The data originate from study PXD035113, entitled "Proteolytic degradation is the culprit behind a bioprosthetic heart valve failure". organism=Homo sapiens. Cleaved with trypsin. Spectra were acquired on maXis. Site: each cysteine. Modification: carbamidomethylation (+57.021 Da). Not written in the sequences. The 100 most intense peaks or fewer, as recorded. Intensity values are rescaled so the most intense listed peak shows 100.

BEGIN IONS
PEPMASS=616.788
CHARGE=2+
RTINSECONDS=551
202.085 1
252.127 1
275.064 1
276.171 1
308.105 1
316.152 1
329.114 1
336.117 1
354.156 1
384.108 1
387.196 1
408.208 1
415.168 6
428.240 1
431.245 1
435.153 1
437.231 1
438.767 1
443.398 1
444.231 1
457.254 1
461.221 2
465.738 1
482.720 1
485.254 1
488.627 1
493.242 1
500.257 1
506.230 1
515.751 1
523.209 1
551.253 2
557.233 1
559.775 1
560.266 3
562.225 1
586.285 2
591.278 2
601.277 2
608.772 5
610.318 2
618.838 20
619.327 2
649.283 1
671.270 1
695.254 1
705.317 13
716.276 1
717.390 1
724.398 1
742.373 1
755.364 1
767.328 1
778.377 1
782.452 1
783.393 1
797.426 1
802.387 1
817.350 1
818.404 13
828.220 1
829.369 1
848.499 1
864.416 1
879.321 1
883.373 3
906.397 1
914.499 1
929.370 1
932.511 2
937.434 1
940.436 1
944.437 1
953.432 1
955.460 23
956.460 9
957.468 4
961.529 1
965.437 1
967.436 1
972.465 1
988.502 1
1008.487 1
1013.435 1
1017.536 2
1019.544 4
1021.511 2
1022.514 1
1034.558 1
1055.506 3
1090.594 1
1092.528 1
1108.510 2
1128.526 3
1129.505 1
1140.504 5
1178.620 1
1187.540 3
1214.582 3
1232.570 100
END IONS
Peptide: no reliable match